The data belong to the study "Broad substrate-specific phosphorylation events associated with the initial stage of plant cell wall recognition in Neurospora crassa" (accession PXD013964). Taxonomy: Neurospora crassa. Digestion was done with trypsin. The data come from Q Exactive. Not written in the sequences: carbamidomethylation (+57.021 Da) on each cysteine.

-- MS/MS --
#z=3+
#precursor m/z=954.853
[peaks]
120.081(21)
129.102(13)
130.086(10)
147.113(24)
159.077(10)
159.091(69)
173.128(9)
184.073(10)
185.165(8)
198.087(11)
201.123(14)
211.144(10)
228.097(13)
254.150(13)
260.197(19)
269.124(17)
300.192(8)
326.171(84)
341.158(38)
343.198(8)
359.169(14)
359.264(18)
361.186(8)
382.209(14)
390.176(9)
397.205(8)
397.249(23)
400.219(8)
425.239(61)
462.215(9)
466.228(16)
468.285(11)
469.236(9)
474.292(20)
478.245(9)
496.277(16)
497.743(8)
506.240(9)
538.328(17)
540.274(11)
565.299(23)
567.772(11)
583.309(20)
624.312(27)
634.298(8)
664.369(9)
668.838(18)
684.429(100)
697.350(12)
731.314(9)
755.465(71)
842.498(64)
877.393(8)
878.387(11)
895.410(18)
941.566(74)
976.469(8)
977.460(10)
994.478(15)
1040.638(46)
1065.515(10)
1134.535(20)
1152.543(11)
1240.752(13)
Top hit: ATWFQNFVASIAGASASLVVSAPLDVIK
Assignment confidence: near certain
Other possibilities: -
Modifications: none
Chemical formula: C133H208N32O38
Explained intensity: 75%
Cleavages seen: 17 of 27
Protein match: Mitochondrial carrier protein (NCU03561, Q1K4V9)
Observed mass: 2861.537 Da
Stretches of unproven order: A1-W3, N6-F7, I11-A16, S17-L18, P23-L24
What each peak is:
imm F 120.081
y1-H2O 129.102
y1-NH3 130.086
y1 147.113
internal AS 159.077
imm W 159.091
internal SI-CO 173.128
internal SI 201.123
internal PL 211.144
y2 260.197
internal SLV 300.192
internal PLD 326.171
b3-H2O 341.158
internal ASIA 343.198
b3 359.169
y3 359.264
internal NFV 361.186
internal FQN 390.176
internal APLD 397.205
internal PLDV 425.239
internal WFQ 462.215
y4 474.292
a4 478.245
b4 506.240
b5 634.298
y6 684.429
b6-NH3 731.314
y7 755.465
y8 842.498
b7-H2O 877.393
b7-NH3 878.387
b7 895.410
y9 941.566
b8-H2O 976.469
b8-NH3 977.460
b8 994.478
y10 1040.638
b9 1065.515
b10-H2O 1134.535
b10 1152.543
y12 1240.752